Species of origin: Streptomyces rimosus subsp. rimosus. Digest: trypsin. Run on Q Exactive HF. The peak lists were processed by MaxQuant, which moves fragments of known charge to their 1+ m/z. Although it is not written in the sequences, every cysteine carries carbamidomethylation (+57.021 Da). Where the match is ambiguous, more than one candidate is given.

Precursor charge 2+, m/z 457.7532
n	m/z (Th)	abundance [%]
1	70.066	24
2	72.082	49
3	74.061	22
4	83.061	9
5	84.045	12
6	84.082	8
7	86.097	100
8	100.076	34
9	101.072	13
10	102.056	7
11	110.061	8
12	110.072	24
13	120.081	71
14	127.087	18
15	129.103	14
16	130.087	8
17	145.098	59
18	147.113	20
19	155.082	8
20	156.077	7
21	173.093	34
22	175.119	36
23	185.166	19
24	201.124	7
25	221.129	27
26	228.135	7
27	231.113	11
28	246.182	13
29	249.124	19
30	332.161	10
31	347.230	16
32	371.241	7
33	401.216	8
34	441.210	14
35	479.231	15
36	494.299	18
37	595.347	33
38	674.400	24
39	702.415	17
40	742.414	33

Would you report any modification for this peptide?
The answer is no.

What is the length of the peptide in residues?
Its length is 8 residues.

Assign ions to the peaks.
120.081 Imm-F | 145.098 a2 | 72.082 Imm-V | 173.093 b2 | 595.347 y5 | 742.414 y6 | 221.129 internal TF-CO | 74.061 Imm-T | 147.113 y1 | 249.124 internal TF | 494.299 y4 | 347.230 y3 | 129.103 y1-H2O | 246.182 y2 | 231.113 internal TF-H2O | 84.082 Imm-K-NH3 | 130.087 y1-NH3 | 155.082 b2-H2O | 201.124 internal TV

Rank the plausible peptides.
ATFTFTVK, 99%

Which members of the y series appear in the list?
y1, y2, y3, y4, y5 and y6.

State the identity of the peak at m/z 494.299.
m/z 494.299 is y4: the last 4 residues (FTVK), charge 1+.

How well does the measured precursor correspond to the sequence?
The m/z calculates to 457.7527, so the error is +1.0 ppm.